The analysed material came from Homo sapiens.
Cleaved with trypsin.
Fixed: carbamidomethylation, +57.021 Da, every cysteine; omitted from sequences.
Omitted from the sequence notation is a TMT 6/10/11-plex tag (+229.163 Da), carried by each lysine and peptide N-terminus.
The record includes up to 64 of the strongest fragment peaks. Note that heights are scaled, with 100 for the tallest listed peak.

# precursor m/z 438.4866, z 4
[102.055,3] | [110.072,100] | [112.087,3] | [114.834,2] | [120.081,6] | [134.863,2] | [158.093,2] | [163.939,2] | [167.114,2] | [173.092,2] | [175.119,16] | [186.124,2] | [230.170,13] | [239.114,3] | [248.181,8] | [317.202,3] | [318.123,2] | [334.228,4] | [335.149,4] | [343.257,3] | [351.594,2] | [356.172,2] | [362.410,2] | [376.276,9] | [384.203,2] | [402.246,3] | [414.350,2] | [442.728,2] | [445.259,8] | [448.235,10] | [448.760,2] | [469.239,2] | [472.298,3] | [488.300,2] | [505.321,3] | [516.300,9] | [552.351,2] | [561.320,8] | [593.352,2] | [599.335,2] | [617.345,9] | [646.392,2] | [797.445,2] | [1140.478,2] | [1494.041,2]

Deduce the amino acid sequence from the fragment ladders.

Neutral precursor mass: 1749.917 Da, from m/z 438.4866 at charge 4+.

y series, read from the C-terminus, starting from water plus a proton (19.018):
y1 175.119: +156.101 = R
y2 335.149: +160.030 = C(+57.02)
y3 448.235: +113.086 = L/I
y4 561.320: +113.085 = L/I
y6 797.445: +236.125 = a mass that would fit H + V
MH+ exceeds the last y ion by 953.48, corresponding to unidentified residues

Reading from the N-terminal end, the b series starts at a proton (1.007):
b1 317.202: +316.195 = S with the terminal +229.16
b2 445.259: +128.057 = Q
b3 516.300: +71.041 = A
b4 617.345: +101.045 = T

Joining the ladders at b 617.345 and y 797.445: 337.14 = unidentified residues

These steps get as far as SQAT(337.14 Da)(236.125 Da)LLCR, leaving the gaps open. Any L could be I.

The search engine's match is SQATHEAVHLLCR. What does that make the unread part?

HEA weighs 337.139, for the gap of 337.14.
VH weighs 236.127, for the gap of 236.125.
Calculated mass 1749.915 Da; observed 1749.917 Da.

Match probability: 99%
Peak labels: 102.06 (E immonium); 110.07 (H immonium); 112.09 (R-NH3 immonium); 158.09 (y1-NH3); 173.09 (internal AT); 175.12 (y1); 230.17 (cleaved tag); 239.11 (internal TH); 317.20 (b1); 318.12 (y2-NH3); 335.15 (y2); 445.26 (b2); 448.24 (y3); 488.30 (a3); 516.30 (b3); 561.32 (y4); 599.34 (b4-H2O); 617.35 (b4); 797.45 (y6)